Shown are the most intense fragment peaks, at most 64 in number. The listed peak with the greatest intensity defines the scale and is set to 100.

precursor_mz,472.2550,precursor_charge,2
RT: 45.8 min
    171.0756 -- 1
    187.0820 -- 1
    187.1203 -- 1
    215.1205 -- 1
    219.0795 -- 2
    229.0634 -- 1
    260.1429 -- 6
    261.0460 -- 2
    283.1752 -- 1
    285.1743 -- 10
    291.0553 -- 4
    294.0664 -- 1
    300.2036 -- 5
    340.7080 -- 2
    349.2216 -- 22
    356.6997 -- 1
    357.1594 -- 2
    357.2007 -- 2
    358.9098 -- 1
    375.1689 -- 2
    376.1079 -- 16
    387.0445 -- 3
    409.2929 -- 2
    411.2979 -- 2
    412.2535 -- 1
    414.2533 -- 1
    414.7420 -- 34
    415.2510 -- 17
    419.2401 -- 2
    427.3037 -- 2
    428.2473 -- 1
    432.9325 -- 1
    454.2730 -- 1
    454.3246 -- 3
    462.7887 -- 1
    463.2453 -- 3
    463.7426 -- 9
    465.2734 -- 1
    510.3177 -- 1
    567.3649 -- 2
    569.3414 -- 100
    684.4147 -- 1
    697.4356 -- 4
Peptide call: DMKPPISR - 0.90
Mods: none | Calculated monoisotopic mass: 942.4957 Da | Matched intensity: 71% | Bonds covered: 3 of 7 | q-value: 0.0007 | Protein match: SR-related and CTD-associated factor 4 (SCAF4, O95104) | Location: 16-23 | Species: Homo sapiens | Residues the ladder does not order: P4-R8
Explained peaks: 569.3414 (y5+) | 285.1743 (y5++) | 697.4356 (y6+) | 349.2216 (y6++) | 414.7420 (y7++) | 375.1689 (b3+) | 454.2730 (y4-H2O+) | 340.7080 (y6-NH3++) | 229.0634 (b2-H2O+) | 357.1594 (b3-H2O+) | 219.0795 (a2+) | 463.2453 (parent-H2O++) | 463.7426 (parent-NH3++) | 260.1429 (int MK)

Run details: This one is from Homo sapiens. Experimental condition: material: peripheral blood mononuclear cells; clinical group: acute myeloid leukemia; extract: HLA-bound peptides (immunoprecipitation). Undigested sample; no protease applied. Precursors were fragmented using CID.